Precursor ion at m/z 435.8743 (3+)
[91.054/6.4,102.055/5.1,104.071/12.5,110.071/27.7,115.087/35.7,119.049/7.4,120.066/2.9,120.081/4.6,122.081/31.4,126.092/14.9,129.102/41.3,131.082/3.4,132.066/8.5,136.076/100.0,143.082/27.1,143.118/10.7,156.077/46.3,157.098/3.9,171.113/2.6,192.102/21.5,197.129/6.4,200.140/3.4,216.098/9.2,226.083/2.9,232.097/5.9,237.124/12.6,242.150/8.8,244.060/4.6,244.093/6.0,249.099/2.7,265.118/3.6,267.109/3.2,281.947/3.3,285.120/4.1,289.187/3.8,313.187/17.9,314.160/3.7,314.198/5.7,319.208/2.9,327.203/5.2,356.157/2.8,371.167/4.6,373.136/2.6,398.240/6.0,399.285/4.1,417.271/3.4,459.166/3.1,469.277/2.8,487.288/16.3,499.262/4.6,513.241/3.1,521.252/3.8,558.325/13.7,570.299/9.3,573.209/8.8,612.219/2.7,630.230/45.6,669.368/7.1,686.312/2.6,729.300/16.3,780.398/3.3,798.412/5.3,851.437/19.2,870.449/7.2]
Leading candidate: YTNEEVAKNTH
Match probability: 99%
Modifications: none
Precursor mass error: +1.1 ppm
Intensity explained: 32%
Cleavages seen: 7 of 10
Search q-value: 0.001
Neutral mass: 1304.601 Da
Peak assignments: imm E at 102.055, imm H at 110.071, imm Y at 136.076, y1 at 156.077, a2 at 237.124, b2 at 265.118, y3 at 371.167, internal-NEE at 373.136, y4 at 499.262, y9(2+) at 521.252, y5 at 570.299, y6 at 669.368, y7-18 at 780.398, y7 at 798.412

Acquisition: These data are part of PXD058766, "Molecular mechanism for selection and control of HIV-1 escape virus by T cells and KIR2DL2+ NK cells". Organisms in this study: Homo sapiens and Human immunodeficiency virus 1. Protease: none. Source instrument: Q Exactive HF.